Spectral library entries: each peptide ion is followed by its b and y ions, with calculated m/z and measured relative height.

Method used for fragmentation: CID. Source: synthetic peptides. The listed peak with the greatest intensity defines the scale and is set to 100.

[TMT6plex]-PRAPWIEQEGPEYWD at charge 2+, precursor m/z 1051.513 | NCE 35
483.32 7 b2
540.31 3 b7++
554.36 6 b3
604.34 5 b8++
651.41 4 b4
668.86 21 b9++
697.37 12 b10++
709.28 7 y5
745.90 6 b11++
766.30 9 y6
837.49 11 b5
888.40 2 y14++
891.95 100 b13++
895.35 6 y7
950.58 20 b6
984.99 78 b14++
1023.41 27 y8
1079.62 23 b7
1152.45 2 y9
1207.68 13 b8
1336.72 28 b9
1393.74 13 b10
1548.66 2 y12
1619.70 6 y13
1782.90 2 b13

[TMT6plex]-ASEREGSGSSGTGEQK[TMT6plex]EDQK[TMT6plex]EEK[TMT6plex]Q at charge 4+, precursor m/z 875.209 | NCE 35
388.24 2 b2
504.33 9 y2
517.28 5 b3
560.34 3 y5++
617.80 2 b11++
624.37 53 y6++
633.38 7 y3
659.71 5 y10+++
668.32 2 b12++
669.68 3 b16+++
673.38 5 b4
681.89 9 y7++
696.83 2 b13++
702.73 3 y11+++
712.69 7 b17+++
746.41 9 y8++
751.03 79 b18+++
761.35 14 b14++
762.42 9 y4
774.42 3 y14+++
793.72 2 b19+++
802.43 3 b5
803.43 2 y15+++
825.38 3 b15++
832.44 3 y16+++
859.45 7 b6
899.47 5 y19+++
912.80 9 b20+++
925.04 5 y9++
942.48 3 y20+++
946.48 5 b7
955.82 17 b21+++
989.06 14 y10++
994.52 9 y21+++
998.83 24 b22+++
1003.50 5 b8
1053.59 2 y11++
1066.54 14 y23+++
1068.53 14 b17++
1082.10 7 y12++
1090.53 36 b9
1117.92 9 b23+++
1119.68 2 y5
1126.05 100 b18++
1132.62 2 y13++
1161.13 7 y14++
1190.07 2 b19++
1204.65 2 y15++
1247.74 10 y6
1348.70 3 y19++
1362.76 2 y7
1413.22 2 y20++
1521.70 5 b14

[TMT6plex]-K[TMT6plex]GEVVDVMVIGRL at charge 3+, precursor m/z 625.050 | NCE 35
229.66 1 y4++
345.22 1 y3
387.25 16 b3++
436.78 7 b4++
458.31 3 y4
486.32 6 b5++
543.83 35 b6++
557.38 4 y5
587.43 100 b1
593.37 19 b7++
615.35 1 y11++
644.45 1 b2
658.89 19 b8++
688.42 5 y6
708.42 15 b9++
764.96 3 b10++
787.49 13 y7
793.47 2 b11++
872.56 2 b4
902.51 5 y8
1001.58 3 y9
1100.65 2 y10

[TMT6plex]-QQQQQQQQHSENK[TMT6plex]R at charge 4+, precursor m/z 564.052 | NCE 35
323.71 19 y3++
333.86 4 y6+++
358.23 40 b1
431.75 15 y5++
461.91 10 y9+++
486.29 100 b2
504.60 2 y10+++
547.29 12 y11+++
614.35 35 b3
628.34 75 y8++
692.37 75 y9++
693.70 33 b13+++
696.35 4 b9++
742.40 17 b4
756.40 35 y10++
804.39 10 b11++
820.43 19 y11++
862.49 4 y5
870.46 29 b5
998.52 4 b6
999.55 4 y6
1127.61 4 y7

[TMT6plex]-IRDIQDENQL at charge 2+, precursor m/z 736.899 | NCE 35
343.25 2 b1
428.27 6 b5++
485.78 76 b6++
499.36 2 b2
503.25 4 y4
550.30 16 b7++
565.78 1 y9++
607.32 14 b8++
614.38 32 b3
618.27 3 y5
671.35 100 b9++
727.47 17 b4
746.33 1 y6
855.52 7 b5
859.42 6 y7
970.55 13 b6
1099.59 5 b7
1130.54 3 y9
1213.64 7 b8